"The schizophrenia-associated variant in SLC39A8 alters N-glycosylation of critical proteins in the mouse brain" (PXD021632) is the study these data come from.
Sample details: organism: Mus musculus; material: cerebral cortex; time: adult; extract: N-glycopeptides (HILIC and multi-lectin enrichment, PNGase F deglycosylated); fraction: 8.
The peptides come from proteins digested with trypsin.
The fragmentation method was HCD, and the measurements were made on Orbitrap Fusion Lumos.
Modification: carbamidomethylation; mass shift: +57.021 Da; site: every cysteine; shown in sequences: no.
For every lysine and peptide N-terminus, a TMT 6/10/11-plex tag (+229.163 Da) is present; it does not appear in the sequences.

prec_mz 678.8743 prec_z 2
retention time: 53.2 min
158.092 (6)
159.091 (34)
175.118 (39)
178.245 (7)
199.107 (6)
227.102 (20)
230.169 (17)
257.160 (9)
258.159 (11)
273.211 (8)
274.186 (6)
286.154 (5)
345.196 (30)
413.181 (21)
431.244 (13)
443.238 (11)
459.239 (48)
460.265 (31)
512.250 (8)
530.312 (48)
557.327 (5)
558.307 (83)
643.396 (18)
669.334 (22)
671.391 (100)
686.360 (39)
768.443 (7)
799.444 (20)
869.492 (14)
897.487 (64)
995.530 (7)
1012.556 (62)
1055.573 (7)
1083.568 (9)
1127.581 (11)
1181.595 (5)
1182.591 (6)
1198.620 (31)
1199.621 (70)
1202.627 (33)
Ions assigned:
ion	m/z
y1 +R	175.12
y2 +V	274.19
y3 +W	460.27
y5 +PE	686.36
y6 +L	799.44
y8 +NV	1012.56
b1 +D	345.20
b2 +N	459.24
b3 +V	558.31
b4 +L	671.39
b5 +P	768.44
b6 +E	897.49
b7 +W	1083.57
y1-NH3	158.09
y2-NH3	257.16
y3-NH3	443.24
y4-H2O²⁺	286.15
y5-NH3	669.33
y8-NH3	995.53
a2	431.24
a3	530.31
a4	643.40
a6	869.49
a7	1055.57
int. PE-CO	199.11
int. PE	227.10
int. PEW	413.18
int. PEWV	512.25
W immonium	159.09
intact tag	230.17
Match: DNVLPEWVR, 99%
Elemental formula: C59[13C]4H98N15[15N]O17
Precursor mass error: -4.4 ppm
Intensity explained: 81%
Cleavages seen: 8 of 8
Observed mass: 1355.734 Da
Termini: one end was not made by the enzyme